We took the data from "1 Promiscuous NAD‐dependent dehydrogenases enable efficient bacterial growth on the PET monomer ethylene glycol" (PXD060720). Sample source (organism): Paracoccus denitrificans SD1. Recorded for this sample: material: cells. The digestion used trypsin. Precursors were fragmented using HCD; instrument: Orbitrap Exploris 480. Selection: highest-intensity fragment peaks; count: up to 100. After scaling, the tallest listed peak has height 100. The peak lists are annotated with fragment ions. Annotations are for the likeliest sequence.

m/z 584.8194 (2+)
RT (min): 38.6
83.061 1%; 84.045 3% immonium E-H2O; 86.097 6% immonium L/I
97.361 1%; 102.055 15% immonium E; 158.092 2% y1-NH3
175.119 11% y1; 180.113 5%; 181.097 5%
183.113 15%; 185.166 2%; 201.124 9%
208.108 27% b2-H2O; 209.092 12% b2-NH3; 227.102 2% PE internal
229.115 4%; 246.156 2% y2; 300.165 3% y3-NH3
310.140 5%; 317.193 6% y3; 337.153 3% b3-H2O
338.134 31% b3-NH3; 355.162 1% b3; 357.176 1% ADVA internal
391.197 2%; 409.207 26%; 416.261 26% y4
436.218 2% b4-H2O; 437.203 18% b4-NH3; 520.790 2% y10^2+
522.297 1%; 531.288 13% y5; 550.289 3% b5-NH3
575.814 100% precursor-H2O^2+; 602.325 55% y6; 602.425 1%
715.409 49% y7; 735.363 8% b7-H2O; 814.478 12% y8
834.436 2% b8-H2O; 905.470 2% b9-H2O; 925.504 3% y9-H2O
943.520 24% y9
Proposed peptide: QPEVIADVAAR, probability 99%
Backbone bonds with an ion: 10 of 10
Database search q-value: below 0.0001